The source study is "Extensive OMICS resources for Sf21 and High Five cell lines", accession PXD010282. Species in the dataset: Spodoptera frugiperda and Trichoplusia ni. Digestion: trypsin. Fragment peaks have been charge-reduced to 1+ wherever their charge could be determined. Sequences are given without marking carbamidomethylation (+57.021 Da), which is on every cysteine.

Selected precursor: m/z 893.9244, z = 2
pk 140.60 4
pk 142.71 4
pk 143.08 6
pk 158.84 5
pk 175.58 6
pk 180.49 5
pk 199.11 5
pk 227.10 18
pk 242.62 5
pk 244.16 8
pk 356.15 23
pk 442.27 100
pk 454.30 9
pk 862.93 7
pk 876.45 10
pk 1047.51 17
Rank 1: AAEPEEITDM[+15.9949]LEPPTK, probability 60%
Peak identities: 442.27 (y(4)); 356.15 (int EPE); 227.10 (int EP); 1047.51 (y(9)); 143.08 (b(2)); 199.11 (int PT)